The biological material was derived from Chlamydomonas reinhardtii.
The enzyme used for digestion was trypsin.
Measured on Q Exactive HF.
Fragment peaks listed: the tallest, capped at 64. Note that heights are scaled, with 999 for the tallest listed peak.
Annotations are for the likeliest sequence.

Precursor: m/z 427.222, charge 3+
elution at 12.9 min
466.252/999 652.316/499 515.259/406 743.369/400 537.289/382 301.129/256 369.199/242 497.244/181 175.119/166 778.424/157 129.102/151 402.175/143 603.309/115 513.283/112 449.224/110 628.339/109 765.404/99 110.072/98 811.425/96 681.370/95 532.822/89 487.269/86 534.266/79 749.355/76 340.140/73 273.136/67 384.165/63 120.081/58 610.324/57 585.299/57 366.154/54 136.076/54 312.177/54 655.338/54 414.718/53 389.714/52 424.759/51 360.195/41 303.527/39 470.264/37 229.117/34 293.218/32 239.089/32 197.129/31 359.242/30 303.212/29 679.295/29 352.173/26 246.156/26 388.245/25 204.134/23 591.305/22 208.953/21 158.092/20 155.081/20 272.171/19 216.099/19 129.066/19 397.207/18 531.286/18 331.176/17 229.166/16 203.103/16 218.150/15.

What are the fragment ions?
ion	m/z
y1 +R	175.119
y2 +H	312.177
y3 +G	369.199
y4 +P	466.252
y5 +A	537.289
y6 +D	652.316
y7 +I	765.404
b2 +HY	301.129
b3 +T	402.175
b4 +I	515.259
b5 +I	628.339
b6 +D	743.369
y1-NH3	158.092
y3-NH3	352.173
y4-NH3	449.224
b3-H2O	384.165
b4-H2O	497.244
a2	273.136
a4	487.269
internal-PG	155.081
internal-ID	229.117
internal-IDAP	397.207
imm(H)	110.072
imm(Y)	136.076

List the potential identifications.
HYTIIDAPGHR (confidence 0.99)

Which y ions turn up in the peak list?
y1, y2, y3, y4, y5, y6 and y7.

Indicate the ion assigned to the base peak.
The peak at m/z 466.252 is y4: the last 4 residues (PGHR), charge 1+.

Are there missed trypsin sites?
No missed sites.